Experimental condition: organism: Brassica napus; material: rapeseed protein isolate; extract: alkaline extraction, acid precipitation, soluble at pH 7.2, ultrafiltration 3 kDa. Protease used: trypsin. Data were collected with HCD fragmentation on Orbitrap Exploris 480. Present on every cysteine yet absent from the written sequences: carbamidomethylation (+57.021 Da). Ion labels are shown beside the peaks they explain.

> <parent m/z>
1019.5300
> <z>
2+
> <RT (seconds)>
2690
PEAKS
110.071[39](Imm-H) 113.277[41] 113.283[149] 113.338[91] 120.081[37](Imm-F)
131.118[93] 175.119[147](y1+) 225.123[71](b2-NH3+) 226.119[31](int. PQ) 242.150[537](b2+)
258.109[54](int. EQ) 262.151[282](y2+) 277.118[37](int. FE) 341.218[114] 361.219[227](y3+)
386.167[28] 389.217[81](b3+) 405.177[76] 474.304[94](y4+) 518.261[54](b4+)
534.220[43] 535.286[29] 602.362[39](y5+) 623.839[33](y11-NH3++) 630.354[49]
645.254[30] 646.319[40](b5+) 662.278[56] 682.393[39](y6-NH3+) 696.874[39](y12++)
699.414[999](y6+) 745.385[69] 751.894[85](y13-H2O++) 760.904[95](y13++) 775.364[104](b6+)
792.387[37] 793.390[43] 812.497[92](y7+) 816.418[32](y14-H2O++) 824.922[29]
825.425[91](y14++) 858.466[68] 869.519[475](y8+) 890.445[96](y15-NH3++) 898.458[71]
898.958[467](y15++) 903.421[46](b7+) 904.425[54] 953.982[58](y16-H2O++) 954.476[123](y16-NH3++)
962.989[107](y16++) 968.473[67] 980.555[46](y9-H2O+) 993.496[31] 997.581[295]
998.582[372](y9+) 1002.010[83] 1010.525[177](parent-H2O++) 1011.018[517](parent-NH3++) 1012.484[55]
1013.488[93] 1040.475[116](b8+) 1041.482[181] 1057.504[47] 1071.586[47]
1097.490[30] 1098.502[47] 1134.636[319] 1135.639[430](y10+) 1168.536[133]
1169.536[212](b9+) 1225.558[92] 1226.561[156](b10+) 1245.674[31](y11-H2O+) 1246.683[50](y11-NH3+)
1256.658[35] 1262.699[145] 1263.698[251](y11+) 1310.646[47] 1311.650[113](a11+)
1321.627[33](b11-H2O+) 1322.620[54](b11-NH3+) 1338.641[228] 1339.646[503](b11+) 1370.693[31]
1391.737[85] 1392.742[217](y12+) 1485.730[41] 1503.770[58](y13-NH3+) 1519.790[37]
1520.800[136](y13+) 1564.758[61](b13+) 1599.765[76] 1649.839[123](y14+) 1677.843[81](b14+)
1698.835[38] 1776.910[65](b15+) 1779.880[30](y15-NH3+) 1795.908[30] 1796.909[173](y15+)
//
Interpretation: IQFEQEQHQ(deam)GLPQIVSR
How sure: moderate
Other candidates: IQFEQEQ(deam)HQGLPQIVSR (very weak)
Observed mass: 2037.045 Da